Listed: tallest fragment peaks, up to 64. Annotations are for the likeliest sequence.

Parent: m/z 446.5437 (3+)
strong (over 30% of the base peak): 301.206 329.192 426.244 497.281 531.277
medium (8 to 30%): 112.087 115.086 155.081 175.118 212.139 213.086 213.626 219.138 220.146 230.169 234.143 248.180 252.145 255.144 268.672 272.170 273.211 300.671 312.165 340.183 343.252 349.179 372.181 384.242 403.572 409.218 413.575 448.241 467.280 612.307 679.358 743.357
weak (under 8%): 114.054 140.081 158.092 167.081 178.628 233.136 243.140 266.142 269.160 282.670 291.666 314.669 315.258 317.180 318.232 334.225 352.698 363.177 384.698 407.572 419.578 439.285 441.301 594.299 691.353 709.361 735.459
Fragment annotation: y1 +R 175.118 | y2 +P 272.170 | y3 +G 329.192 | y4 +P 426.244 | y4++ 213.626 | y5 +A 497.281 | y6 +D 612.307 | y7 +P 709.361 | b1 +[TMT6plex]-A 301.206 | b2 +M[Oxidation] 448.241 | y1-NH3 158.092 | y2-NH3 255.144 | y3-NH3 312.165 | y4-NH3 409.218 | y6-H2O 594.299 | y7-H2O 691.353 | b2-CH4SO 384.242 | b3-H3PO4 531.277 | b5-H3PO4 743.357 | a1 273.211 | int. PG 155.081 | int. PD 213.086 | immonium R-NH3 112.087 | whole tag 230.169
Proposed sequence: [TMT6plex]-AM[Oxidation]T[Phospho]PDAPGPR (almost certain)
Mods: a TMT 6/10/11-plex tag on the N-terminus, oxidation on M2 and phosphorylation on T3; Error: +3.2 ppm; Share of listed intensity explained: 55%; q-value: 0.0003; Protein match: TOG domain-containing protein (CHLRE_10g444400v5, A0A2K3DAQ4); Residues: 43-52; Protein's organism: Chlamydomonas reinhardtii; Measured neutral mass: 1336.609 Da; Order taken from the database: none

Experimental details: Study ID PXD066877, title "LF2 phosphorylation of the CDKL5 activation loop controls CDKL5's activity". Sample organism: Chlamydomonas reinhardtii. Experimental condition: method: TMT 6-plex, Q Exactive Plus. enzyme=trypsin. Fragmented using HCD.